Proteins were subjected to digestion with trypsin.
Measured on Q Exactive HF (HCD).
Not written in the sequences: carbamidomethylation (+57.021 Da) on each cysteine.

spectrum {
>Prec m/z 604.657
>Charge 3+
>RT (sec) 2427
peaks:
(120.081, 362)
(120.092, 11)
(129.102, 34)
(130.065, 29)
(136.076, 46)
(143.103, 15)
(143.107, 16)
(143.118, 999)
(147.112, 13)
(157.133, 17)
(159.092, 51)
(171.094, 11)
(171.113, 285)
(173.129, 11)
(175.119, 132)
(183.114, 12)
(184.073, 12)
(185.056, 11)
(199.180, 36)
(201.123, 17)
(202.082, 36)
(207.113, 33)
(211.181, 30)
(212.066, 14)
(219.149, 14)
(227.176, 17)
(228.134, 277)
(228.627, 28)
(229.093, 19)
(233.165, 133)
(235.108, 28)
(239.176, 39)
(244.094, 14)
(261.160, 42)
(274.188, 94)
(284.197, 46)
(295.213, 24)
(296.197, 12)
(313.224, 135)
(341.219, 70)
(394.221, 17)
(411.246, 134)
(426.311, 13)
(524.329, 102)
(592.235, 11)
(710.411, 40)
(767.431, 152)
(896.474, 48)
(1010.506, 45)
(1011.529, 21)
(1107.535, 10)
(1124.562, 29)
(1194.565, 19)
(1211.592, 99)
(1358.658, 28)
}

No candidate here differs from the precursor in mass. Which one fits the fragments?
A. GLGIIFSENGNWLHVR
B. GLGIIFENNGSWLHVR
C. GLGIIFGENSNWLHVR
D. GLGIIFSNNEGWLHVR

Answer D: GLGIIFSNNEGWLHVR. Matched fragment ions of the b and y series: 11 for A, 10 for B, 10 for C and 13 for D.

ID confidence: 0.99
Assignments: {"175.119": "y(1)", "274.188": "y(2)", "411.246": "y(3)", "524.329": "y(4)", "710.411": "y(5)", "767.431": "y(6)", "896.474": "y(7)", "1124.562": "y(9)", "1211.592": "y(10)", "1358.658": "y(11)", "171.113": "b(2)", "228.134": "b(3)", "341.219": "b(4)", "394.221": "y(3)-NH3", "1107.535": "y(9)-NH3", "1194.565": "y(10)-NH3", "143.118": "a(2)", "313.224": "a(4)", "184.073": "int SN-H2O", "199.180": "int II-CO", "202.082": "int SN", "207.113": "int FS-CO", "227.176": "int II", "229.093": "int NN", "233.165": "int IF-CO", "235.108": "int FS", "244.094": "int NE", "261.160": "int IF", "284.197": "int LGI", "120.081": "imm F", "159.092": "imm W"}